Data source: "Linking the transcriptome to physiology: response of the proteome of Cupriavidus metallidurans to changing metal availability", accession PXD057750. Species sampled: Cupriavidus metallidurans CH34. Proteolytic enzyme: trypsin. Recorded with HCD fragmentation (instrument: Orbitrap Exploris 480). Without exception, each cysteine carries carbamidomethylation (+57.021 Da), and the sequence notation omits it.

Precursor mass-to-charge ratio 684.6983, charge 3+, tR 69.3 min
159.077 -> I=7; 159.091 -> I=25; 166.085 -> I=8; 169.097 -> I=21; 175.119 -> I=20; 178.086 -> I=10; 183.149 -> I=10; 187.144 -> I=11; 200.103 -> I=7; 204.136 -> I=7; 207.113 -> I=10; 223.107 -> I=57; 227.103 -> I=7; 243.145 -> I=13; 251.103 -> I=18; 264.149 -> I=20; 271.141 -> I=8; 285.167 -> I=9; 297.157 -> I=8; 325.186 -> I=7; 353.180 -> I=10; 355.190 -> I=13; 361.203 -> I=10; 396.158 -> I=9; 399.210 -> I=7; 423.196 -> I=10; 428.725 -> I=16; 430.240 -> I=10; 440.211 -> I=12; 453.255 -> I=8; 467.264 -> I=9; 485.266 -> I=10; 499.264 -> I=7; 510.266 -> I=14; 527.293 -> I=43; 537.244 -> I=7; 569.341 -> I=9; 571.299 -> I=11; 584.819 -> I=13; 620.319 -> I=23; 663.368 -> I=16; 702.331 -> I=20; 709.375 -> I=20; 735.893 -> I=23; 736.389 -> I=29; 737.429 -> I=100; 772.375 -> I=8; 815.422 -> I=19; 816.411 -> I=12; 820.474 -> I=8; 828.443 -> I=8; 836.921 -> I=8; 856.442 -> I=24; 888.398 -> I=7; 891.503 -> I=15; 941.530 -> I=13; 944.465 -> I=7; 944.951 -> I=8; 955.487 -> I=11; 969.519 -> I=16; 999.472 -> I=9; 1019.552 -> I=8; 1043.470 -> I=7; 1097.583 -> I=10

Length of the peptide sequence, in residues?
Length: 18 residues.

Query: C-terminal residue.
Arginine (R).

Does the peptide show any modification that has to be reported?
Reportable modification: yes; oxidation on M11.

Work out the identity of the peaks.
ion	m/z
internal GT	159.077
internal PA	169.097
y1	175.119
internal AQ	200.103
y4-NH3++	207.113
y5++	264.149
b2	285.167
internal QPA	297.157
internal PPGT	353.180
b6++	355.190
b7++	428.725
y4	430.240
b4	453.255
b8++	485.266
y5-NH3	510.266
y5	527.293
b10++	584.819
precursor-CH4SO+++	663.368
b6	709.375
y13++	736.389
y7	737.429
a7	828.443
b7	856.442
y9-CH4SO	891.503
a8	941.530
b8	969.519
b9	1097.583

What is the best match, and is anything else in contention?
RQPAQQFLQAM[+15.9949]PLPPGTR (confidence 99%)